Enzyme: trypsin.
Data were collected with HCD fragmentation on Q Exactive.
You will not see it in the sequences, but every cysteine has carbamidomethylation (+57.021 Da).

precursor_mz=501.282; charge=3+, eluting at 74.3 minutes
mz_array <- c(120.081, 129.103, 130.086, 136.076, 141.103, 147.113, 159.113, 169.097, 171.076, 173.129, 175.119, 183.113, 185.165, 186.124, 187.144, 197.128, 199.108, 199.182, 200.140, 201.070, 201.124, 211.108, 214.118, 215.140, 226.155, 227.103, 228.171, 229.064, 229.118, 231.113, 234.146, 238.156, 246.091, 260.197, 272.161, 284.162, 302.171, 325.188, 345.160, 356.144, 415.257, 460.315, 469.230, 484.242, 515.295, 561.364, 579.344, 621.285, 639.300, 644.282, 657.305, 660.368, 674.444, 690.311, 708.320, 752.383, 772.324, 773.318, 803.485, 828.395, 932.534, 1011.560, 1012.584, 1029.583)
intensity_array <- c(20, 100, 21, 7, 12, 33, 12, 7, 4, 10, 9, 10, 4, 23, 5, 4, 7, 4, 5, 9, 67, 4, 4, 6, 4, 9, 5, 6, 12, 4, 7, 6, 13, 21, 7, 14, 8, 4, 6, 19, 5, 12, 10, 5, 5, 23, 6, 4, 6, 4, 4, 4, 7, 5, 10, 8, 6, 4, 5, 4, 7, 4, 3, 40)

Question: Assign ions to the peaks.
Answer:
y1-H2O 129.103
y1-NH3 130.086
y1 147.113
y3++ 187.144
b2-NH3 229.064
b2 246.091
y2 260.197
internal ITS-H2O 284.162
internal ITS 302.171
b3 345.160
internal PEE 356.144
internal ITSI 415.257
y4 460.315
internal PEEI 469.230
internal KPEE 484.242
y9++ 515.295
y5 561.364
y10++ 579.344
internal PEEITS 657.305
y6 674.444
y7 803.485
b7 828.395
y8 932.534
y9 1029.583

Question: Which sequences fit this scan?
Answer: MNVKPEEITSIIK
Probability correct: 0.99

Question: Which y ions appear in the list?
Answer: y1, y2, y3, y4, y5, y6, y7, y8, y9 and y10.

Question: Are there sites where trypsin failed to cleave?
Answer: The peptide contains none.

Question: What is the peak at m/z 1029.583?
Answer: Peak m/z 1029.583 -> y9: the last 9 residues (PEEITSIIK), charge 1+.

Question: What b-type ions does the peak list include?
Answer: b2, b3 and b7.